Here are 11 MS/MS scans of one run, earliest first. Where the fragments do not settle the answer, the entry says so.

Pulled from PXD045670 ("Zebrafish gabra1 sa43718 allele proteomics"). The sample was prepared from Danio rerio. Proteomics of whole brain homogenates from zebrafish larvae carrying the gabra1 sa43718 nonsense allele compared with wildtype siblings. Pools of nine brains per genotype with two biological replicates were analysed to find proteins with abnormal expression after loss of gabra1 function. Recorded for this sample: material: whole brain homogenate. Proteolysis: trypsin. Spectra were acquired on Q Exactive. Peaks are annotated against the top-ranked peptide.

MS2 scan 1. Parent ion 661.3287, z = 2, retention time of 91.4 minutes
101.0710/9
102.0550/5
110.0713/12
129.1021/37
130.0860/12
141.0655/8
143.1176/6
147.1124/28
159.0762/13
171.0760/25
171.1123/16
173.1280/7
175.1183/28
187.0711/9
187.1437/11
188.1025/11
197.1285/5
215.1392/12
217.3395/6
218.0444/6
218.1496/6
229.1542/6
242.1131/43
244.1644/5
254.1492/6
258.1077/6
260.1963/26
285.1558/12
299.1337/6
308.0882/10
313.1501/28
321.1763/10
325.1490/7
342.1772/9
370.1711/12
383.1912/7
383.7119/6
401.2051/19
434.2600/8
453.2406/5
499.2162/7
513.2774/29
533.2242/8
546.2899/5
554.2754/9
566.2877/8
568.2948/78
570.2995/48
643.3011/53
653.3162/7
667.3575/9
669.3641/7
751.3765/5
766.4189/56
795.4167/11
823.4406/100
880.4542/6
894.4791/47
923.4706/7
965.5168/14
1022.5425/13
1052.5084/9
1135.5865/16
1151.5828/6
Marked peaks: 175.1183 = y1, 513.2774 = y5, 570.2995 = y6, 669.3641 = y7, 766.4189 = y8, 383.7119 = y8^2+, 823.4406 = y9, 894.4791 = y10, 965.5168 = y11, 1022.5425 = y12, 1135.5865 = y13, 568.2948 = y13^2+, 187.0711 = b2, 499.2162 = b6, 159.0762 = a2, 171.0760 = internal-P[Oxidation]G, 197.1285 = internal-PV, 242.1131 = internal-P[Oxidation]GA, 254.1492 = internal-GPV, 313.1501 = internal-P[Oxidation]GAA, 325.1490 = internal-GPP[Oxidation]G, 370.1711 = internal-P[Oxidation]GAAG, 102.0550 = immonium E
Matches:
1. GEP[Oxidation]GAAGPVGPP[Oxidation]GAR - 70%
Precursor neutral mass: 1320.643 Da

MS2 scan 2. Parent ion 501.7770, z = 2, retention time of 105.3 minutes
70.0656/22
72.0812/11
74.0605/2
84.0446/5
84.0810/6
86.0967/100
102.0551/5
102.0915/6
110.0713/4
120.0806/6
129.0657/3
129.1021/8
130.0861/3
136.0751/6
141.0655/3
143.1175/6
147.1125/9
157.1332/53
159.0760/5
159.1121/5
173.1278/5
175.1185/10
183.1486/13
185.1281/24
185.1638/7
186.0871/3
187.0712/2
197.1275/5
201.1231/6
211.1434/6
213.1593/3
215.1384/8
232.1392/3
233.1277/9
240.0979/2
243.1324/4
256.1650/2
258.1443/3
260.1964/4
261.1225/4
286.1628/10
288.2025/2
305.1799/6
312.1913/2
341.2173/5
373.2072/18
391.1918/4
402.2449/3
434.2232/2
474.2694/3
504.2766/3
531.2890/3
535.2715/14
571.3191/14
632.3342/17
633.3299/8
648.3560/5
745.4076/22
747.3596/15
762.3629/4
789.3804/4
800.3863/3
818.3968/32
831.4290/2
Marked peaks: 147.1125 = y1, 305.1799 = y3, 434.2232 = y4, 535.2715 = y5, 648.3560 = y6, 745.4076 = y7, 373.2072 = y7^2+, 258.1443 = b3, 129.1021 = y1-H2O, 130.0861 = y1-NH3, 312.1913 = internal-PIT, 70.0656 = immonium P, 74.0605 = immonium T, 84.0446 = immonium E-H2O, 84.0810 = immonium K-NH3, 86.0967 = immonium L/I, 102.0551 = immonium E
Matches:
1. SGIPITETGK - 99%
PTMs: none
Formula: C43H75N11O16
From protein: Inosine-5'-monophosphate dehydrogenase 1b (impdh1b, Q5RGV1)
Precursor neutral mass: 1001.539 Da
Termini: one end was not made by the enzyme

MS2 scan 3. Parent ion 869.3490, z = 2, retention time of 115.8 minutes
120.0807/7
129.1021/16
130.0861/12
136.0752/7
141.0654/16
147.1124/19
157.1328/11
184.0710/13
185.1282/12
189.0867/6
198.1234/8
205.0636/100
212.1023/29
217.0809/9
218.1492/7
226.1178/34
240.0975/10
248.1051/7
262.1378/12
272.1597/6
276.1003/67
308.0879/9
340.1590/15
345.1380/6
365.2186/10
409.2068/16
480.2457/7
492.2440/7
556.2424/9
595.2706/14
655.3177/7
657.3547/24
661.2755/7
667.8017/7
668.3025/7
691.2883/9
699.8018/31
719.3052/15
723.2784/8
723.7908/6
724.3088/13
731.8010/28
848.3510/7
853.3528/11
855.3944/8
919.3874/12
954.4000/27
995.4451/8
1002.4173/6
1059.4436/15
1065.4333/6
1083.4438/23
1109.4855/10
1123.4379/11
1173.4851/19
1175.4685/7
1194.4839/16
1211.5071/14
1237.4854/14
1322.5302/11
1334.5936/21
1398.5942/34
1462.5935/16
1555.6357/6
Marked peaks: 147.1124 = y1, 262.1378 = y2, 409.2068 = y3, 1123.4379 = y9, 1237.4854 = y10, 1462.5935 = y12, 731.8010 = y12^2+, 205.0636 = b2, 276.1003 = b3, 129.1021 = y1-H2O, 130.0861 = y1-NH3, 141.0654 = b2-CH4SO, 212.1023 = b3-CH4SO, 248.1051 = a3, 226.1178 = internal-GAP, 340.1590 = internal-PQN, 120.0807 = immonium F, 136.0752 = immonium Y
Matches:
1. M[Oxidation]GAPQNGM[Dioxidation]AEYMFDK - 50%
2. M[Oxidation]GAPQNGMAEYM[Dioxidation]FDK - 35%
From protein: Ferritin (fth1a, Q9DDT0)
Precursor neutral mass: 1736.683 Da

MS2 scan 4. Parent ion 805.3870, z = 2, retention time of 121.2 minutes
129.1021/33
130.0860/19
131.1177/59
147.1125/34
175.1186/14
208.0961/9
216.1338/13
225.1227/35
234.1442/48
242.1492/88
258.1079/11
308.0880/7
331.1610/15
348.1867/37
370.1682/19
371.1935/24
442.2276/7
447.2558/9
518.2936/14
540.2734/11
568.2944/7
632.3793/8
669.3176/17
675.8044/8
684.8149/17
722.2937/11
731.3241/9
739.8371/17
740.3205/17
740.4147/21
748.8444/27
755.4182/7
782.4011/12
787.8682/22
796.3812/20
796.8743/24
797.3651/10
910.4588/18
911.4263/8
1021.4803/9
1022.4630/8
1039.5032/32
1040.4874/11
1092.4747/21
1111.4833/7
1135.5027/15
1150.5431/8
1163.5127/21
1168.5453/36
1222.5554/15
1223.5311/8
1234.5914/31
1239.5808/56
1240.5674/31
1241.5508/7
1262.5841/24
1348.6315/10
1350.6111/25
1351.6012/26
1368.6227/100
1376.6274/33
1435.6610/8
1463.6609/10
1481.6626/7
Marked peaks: 147.1125 = y1, 234.1442 = y2, 348.1867 = y3, 447.2558 = y4, 518.2936 = y5, 669.3176 = y6, 782.4011 = y7, 910.4588 = y8, 1039.5032 = y9, 1168.5453 = y10, 1239.5808 = y11, 1368.6227 = y12, 684.8149 = y12^2+, 748.8444 = y13^2+, 242.1492 = b2, 371.1935 = b3, 442.2276 = b4, 1092.4747 = b9, 1163.5127 = b10, 1262.5841 = b11, 1376.6274 = b12, 1463.6609 = b13, 129.1021 = y1-H2O, 130.0860 = y1-NH3, 216.1338 = y2-H2O, 331.1610 = y3-NH3, 1150.5431 = y10-H2O, 1222.5554 = y11-NH3, 1350.6111 = y12-H2O, 1351.6012 = y12-NH3, 675.8044 = y12-H2O^2+, 739.8371 = y13-H2O^2+, 225.1227 = b2-NH3, 1234.5914 = a11, 1348.6315 = a12, 1435.6610 = a13, 796.3812 = prec-H2O^2+, 796.8743 = prec-NH3^2+, 258.1079 = internal-QE
Matches:
1. LQEAEEQIEAVNSK with a sodium ion in place of a proton (+21.982 Da) (unlocalised) - 90%
Precursor neutral mass: 1608.759 Da

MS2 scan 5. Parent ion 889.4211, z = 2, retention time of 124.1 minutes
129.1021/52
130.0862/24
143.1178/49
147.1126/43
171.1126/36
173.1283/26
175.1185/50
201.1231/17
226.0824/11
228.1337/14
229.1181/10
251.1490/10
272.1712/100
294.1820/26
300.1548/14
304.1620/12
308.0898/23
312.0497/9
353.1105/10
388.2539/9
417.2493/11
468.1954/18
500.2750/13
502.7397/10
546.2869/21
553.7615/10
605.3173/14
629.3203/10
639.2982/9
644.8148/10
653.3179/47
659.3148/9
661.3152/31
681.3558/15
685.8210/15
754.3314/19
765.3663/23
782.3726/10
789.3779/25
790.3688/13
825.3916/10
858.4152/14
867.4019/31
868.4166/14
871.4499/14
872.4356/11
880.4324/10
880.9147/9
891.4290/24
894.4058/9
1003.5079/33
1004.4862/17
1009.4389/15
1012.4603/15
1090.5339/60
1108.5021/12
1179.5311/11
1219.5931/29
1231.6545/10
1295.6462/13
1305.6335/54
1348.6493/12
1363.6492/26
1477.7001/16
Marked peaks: 175.1185 = y1, 304.1620 = y2, 417.2493 = y3, 546.2869 = y4, 661.3152 = y5, 789.3779 = y6, 1003.5079 = y8, 1090.5339 = y9, 1219.5931 = y10, 1363.6492 = y12, 1477.7001 = y13, 171.1126 = b2, 300.1548 = b3, 644.8148 = y11-H2O^2+, 143.1178 = a2
Matches:
1. AVENGSESLTQDEIER via the M+1 peak - 98%
PTMs: none
Formula: C71H117N21O32
From protein: SRP receptor subunit alpha (srpra, E7EZW6)
Precursor neutral mass: 1776.828 Da (M+1 peak)

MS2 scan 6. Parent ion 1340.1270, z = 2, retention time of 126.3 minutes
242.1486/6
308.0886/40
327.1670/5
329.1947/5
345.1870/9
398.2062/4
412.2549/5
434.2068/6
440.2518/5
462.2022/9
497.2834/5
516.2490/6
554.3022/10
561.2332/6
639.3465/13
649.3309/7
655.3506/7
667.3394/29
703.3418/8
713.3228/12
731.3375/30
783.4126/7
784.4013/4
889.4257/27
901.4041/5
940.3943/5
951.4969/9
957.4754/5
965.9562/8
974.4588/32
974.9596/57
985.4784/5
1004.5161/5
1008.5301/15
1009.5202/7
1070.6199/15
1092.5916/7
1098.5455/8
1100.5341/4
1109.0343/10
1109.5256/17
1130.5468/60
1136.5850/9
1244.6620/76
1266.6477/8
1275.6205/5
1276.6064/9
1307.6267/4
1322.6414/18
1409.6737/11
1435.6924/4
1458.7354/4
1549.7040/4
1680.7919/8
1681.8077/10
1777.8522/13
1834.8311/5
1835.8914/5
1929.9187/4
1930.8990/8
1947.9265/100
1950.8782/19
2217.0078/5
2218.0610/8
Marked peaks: 731.3375 = y6, 974.4588 = y8, 1130.5468 = y9, 1947.9265 = b16, 713.3228 = y6-H2O, 784.4013 = y13-H2O^2+, 1929.9187 = b16-H2O, 1930.8990 = b16-NH3, 965.9562 = b16-NH3^2+, 1307.6267 = prec-CH4SO^2+, 497.2834 = internal-RKDP
Matches:
1. HQYNAFNAM[Oxidation]LENVRKDPENSER via the M+1 peak - 60%
Precursor neutral mass: 2678.239 Da (M+1 peak)

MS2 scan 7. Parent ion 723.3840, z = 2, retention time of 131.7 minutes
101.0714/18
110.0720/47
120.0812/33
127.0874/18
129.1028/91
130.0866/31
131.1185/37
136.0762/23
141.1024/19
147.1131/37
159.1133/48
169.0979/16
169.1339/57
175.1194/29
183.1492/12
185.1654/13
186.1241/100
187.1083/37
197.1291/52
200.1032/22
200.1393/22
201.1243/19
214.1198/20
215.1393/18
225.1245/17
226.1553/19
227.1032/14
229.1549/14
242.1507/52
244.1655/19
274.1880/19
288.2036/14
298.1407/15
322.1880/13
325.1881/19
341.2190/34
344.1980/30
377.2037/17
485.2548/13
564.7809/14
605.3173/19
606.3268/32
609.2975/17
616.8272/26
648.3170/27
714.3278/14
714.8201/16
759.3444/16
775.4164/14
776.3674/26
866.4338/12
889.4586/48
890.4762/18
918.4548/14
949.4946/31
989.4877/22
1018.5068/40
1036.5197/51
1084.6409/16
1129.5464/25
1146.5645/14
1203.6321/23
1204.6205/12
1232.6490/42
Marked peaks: 147.1131 = y1, 485.2548 = y4, 648.3170 = y5, 776.3674 = y6, 889.4586 = y7, 1036.5197 = y8, 1232.6490 = y10, 616.8272 = y10^2+, 214.1198 = b2, 129.1028 = y1-H2O, 130.0866 = y1-NH3, 759.3444 = y6-NH3, 1018.5068 = y8-H2O, 186.1241 = a2, 344.1980 = internal-PVF, 101.0714 = immonium Q, 110.0720 = immonium H, 120.0812 = immonium F, 136.0762 = immonium Y
Matches:
1. NVPVFIQYSNHK - 80%
Precursor neutral mass: 1444.753 Da

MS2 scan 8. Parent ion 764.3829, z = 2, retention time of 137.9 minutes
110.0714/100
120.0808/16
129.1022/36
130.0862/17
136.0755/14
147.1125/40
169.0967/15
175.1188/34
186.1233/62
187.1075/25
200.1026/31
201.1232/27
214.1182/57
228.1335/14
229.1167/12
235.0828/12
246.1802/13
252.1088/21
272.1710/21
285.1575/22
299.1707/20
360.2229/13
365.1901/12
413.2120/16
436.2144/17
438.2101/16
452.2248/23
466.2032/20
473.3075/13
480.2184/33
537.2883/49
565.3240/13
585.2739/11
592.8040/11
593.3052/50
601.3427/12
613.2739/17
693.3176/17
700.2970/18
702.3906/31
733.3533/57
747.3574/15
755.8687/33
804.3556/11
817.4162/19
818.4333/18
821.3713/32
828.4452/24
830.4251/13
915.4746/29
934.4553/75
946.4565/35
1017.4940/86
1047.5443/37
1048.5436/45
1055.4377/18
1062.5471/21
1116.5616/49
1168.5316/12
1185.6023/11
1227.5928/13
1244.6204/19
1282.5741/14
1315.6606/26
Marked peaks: 175.1188 = y1, 436.2144 = y4, 693.3176 = y6, 821.3713 = y7, 934.4553 = y8, 1047.5443 = y9, 592.8040 = y10^2+, 229.1167 = b2, 480.2184 = b4, 593.3052 = b5, 804.3556 = y7-NH3, 817.4162 = b7-NH3, 201.1232 = a2, 452.2248 = a4, 365.1901 = internal-LNH, 110.0714 = immonium H, 1048.5436 = y9 M+1
Matches:
1. DLNHLLQQESSSR via the M+1 peak - 99%
PTMs: none
Formula: C62H103N21O24
From protein: ERC protein 2 isoform X1 (erc2, A0AB32U3W7)
Precursor neutral mass: 1526.751 Da (M+1 peak)

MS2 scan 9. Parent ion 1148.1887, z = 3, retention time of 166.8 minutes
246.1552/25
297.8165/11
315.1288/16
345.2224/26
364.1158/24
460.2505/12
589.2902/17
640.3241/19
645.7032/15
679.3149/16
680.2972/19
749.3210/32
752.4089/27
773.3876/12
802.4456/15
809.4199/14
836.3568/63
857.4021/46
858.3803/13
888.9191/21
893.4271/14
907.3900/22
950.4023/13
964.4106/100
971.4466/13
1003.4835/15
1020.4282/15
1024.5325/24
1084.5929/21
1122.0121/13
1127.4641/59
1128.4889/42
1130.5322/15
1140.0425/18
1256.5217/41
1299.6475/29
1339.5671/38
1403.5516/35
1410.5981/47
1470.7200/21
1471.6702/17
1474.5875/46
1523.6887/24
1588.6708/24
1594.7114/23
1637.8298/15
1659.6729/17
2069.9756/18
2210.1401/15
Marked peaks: 246.1552 = y2, 345.2224 = y3, 460.2505 = y4, 589.2902 = y5, 749.3210 = y6, 836.3568 = y7, 907.3900 = y8, 964.4106 = y9, 1127.4641 = y10, 1256.5217 = y11, 1403.5516 = y12, 1474.5875 = y13, 1410.5981 = y27^2+, 679.3149 = b14^2+, 1470.7200 = b15, 857.4021 = b17^2+, 1594.7114 = y15-CH4SO, 315.1288 = internal-NEA
Matches:
1. MLGAHILGSGAGEM[Dioxidation]INEAALAM[Oxidation]EYGASC[Carbamidomethyl]EDVAR - 60%
2. M[Dioxidation]LGAHILGSGAGEMINEAALAM[Oxidation]EYGASC[Carbamidomethyl]EDVAR - 20%
Precursor neutral mass: 3441.544 Da

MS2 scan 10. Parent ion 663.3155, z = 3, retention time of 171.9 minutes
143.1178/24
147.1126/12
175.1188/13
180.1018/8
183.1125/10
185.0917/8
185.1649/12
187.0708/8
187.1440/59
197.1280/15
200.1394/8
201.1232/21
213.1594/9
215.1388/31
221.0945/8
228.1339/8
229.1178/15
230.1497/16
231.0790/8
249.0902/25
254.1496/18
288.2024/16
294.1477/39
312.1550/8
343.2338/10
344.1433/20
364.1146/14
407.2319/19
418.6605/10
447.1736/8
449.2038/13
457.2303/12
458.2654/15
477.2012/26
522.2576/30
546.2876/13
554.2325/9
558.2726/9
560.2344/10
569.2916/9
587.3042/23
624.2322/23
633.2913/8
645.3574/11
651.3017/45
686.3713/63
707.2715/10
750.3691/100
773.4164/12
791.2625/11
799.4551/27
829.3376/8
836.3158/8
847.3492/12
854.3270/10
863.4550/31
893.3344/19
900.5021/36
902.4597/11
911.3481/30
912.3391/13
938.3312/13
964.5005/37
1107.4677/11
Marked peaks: 147.1126 = y1, 294.1477 = y2, 407.2319 = y3, 522.2576 = y4, 651.3017 = y5, 750.3691 = y6, 863.4550 = y7, 964.5005 = y8, 624.2322 = b5, 854.3270 = b7, 911.3481 = b8, 230.1497 = y2-CH4SO, 343.2338 = y3-CH4SO, 587.3042 = y5-CH4SO, 633.2913 = y5-H2O, 686.3713 = y6-CH4SO, 799.4551 = y7-CH4SO, 900.5021 = y8-CH4SO, 707.2715 = b6-H2O, 836.3158 = b7-H2O, 893.3344 = b8-H2O, 1107.4677 = b10-H2O, 344.1433 = internal-VED, 457.2303 = internal-IVED
Matches:
1. M[Dioxidation]TDIMTEGITIVEDIM[Oxidation]K - 50%
2. MTDIM[Dioxidation]TEGITIVEDIM[Oxidation]K - 35%
From protein: Syntaxin-binding protein 1 (stxbp1a, A0A0R4IQM9)
Precursor neutral mass: 1986.925 Da

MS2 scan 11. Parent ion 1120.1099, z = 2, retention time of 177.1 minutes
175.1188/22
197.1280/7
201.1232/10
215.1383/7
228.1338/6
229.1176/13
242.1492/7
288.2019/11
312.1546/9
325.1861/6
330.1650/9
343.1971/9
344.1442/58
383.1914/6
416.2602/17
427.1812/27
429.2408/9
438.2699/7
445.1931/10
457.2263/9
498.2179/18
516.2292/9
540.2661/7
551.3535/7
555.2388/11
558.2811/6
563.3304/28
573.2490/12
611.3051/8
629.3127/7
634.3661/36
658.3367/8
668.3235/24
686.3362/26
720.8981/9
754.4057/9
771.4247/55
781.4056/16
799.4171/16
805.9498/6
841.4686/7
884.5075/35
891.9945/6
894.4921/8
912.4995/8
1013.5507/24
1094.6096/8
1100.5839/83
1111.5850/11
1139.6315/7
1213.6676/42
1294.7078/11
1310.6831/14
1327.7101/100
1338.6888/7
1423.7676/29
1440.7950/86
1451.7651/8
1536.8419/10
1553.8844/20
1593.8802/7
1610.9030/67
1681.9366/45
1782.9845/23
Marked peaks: 175.1188 = y1, 288.2019 = y2, 416.2602 = y3, 563.3304 = y4, 634.3661 = y5, 771.4247 = y6, 884.5075 = y7, 1013.5507 = y8, 1100.5839 = y9, 1213.6676 = y10, 1327.7101 = y11, 1440.7950 = y12, 720.8981 = y12^2+, 1553.8844 = y13, 1610.9030 = y14, 805.9498 = y14^2+, 1681.9366 = y15, 841.4686 = y15^2+, 1782.9845 = y16, 891.9945 = y16^2+, 229.1176 = b2, 344.1442 = b3, 457.2263 = b4, 558.2811 = b5, 629.3127 = b6, 686.3362 = b7, 799.4171 = b8, 912.4995 = b9, 1139.6315 = b11, 754.4057 = y6-NH3, 1310.6831 = y11-NH3, 1423.7676 = y12-NH3, 1536.8419 = y13-NH3, 1593.8802 = y14-NH3, 540.2661 = b5-H2O, 611.3051 = b6-H2O, 668.3235 = b7-H2O, 781.4056 = b8-H2O, 894.4921 = b9-H2O, 1338.6888 = b13-NH3, 1451.7651 = b14-NH3, 201.1232 = a2, 658.3367 = a7, 1111.5850 = prec-NH3^2+, 197.1280 = internal-LT-H2O, 215.1383 = internal-LT, 228.1338 = internal-LN, 242.1492 = internal-QL, 312.1546 = internal-DLT-H2O, 330.1650 = internal-DLT, 343.1971 = internal-LTAG, 445.1931 = internal-DDLT
Matches:
1. IDDLTAGLLNLSELHAFQLR - 75%
Precursor neutral mass: 2238.205 Da